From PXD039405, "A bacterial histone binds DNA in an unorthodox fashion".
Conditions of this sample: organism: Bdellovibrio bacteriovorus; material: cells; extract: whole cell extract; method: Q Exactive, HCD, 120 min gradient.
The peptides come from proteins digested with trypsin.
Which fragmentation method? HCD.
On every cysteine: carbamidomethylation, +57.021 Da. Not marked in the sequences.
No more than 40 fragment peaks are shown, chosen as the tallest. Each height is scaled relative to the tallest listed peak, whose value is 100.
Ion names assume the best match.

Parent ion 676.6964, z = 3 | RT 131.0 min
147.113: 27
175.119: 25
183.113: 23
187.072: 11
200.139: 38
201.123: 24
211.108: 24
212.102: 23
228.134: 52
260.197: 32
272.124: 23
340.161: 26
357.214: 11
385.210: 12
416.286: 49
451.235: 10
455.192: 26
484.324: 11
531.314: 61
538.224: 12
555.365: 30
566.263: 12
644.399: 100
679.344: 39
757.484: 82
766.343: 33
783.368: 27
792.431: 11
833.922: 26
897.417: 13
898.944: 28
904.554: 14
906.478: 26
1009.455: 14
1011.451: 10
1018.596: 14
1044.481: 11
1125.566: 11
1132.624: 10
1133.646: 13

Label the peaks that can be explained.
147.113 y1 +K, 260.197 y2 +I, 416.286 y4 +GV, 531.314 y5 +N(deam), 644.399 y6 +L, 757.484 y7 +L, 904.554 y8 +F, 1018.596 y9 +N, 1132.624 y10 +N, 228.134 b2 +LN, 783.368 b7, 211.108 b2-NH3, 766.343 b7-NH3, 200.139 a2, 212.102 int. NP, 272.124 int. N(deam)GV, 340.161 int. PNQ, 385.210 int. LN(deam)GV, 455.192 int. PNQD

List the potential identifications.
LNPNQDTINNFLLN(deam)GVIK (high)